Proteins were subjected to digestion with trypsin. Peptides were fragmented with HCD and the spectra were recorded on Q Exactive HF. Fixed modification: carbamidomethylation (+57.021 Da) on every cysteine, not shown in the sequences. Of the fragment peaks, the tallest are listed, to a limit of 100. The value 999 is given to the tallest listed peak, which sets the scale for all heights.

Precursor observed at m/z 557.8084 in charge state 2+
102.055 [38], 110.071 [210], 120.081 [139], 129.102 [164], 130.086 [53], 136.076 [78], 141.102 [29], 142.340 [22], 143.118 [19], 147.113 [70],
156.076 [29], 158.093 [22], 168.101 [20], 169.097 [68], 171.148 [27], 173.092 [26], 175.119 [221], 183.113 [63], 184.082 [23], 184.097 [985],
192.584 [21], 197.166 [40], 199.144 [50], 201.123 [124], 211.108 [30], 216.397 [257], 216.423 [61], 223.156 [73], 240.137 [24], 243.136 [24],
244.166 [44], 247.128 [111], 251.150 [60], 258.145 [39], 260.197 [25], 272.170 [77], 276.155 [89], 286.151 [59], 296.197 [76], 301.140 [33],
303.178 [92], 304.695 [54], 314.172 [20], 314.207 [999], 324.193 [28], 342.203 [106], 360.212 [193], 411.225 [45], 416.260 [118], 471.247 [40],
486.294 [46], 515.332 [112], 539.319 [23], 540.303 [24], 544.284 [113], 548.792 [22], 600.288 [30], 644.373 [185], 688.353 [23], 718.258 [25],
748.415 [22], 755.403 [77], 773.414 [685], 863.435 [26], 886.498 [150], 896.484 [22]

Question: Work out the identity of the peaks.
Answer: y1 +R 175.119, y2 +Q 303.178, y3 +I 416.260, y4 +V 515.332, y5 +E 644.373, y6 +E 773.414, y7 +I 886.498, b2 +K[Succinyl]I 342.203, b3 +E 471.247, b4 +E 600.288, y1-NH3 158.093, y2-NH3 286.151, y5-NH3^2 314.172, y6-H2O 755.403, b2-H2O 324.193, a1 201.123, a2 314.207, IE internal 243.136, E immonium 102.055

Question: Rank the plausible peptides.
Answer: K[Succinyl]IEEVIQR, 99%